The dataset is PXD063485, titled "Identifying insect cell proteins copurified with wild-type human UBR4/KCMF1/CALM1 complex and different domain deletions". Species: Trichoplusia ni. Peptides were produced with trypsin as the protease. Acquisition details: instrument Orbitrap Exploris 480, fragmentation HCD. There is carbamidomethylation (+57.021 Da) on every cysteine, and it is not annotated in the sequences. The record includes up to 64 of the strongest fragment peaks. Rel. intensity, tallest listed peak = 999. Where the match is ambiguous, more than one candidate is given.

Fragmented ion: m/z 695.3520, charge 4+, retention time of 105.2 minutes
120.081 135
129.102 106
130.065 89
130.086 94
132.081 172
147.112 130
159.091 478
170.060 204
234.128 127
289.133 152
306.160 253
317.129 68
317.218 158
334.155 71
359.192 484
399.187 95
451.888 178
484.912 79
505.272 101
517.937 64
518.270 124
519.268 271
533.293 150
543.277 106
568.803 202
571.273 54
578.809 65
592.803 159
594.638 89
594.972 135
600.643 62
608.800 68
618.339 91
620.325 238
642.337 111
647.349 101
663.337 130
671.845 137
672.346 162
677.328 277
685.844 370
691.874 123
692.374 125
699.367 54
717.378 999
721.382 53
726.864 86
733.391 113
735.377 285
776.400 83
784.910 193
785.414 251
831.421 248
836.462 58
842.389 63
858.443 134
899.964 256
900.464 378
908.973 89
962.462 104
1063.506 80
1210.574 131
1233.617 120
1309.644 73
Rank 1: WFTGQVMRNLHVVFTMNPSSEGLK, probability 99%
Chemical formula: C125H192N34O34S2
Calculated mass: 2777.3782 Da
Precursor mass error: +0.3 ppm
Bonds covered: 13 of 23
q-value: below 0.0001
Protein match: Dynein heavy chain, cytoplasmic (LOC113503403, A0A7E5WLB6)
Location: 3046-3069
Species: Trichoplusia ni
Observed mass: 2777.379 Da
Fragment matches: 120.081: F immonium; 129.102: y1-H2O; 130.086: y1-NH3; 147.112: y1; 159.091: W immonium; 306.160: a2; 317.218: y3; 334.155: b2; 359.192: y7^2; 533.293: y5; 571.273: internal PSSEGL; 608.800: b10-NH3^2; 620.325: y6; 677.328: b11-NH3^2; 685.844: b11^2; 699.367: y7-H2O; 717.378: y7; 726.864: b12-NH3^2; 735.377: b12^2; 776.400: b13-NH3^2; 784.910: b13^2; 785.414: b13^2 iso1; 831.421: y8; 858.443: b14^2; 899.964: b15-H2O^2; 900.464: b15-NH3^2; 908.973: b15^2; 962.462: y9; 1063.506: y10; 1210.574: y11; 1233.617: b10; 1309.644: y12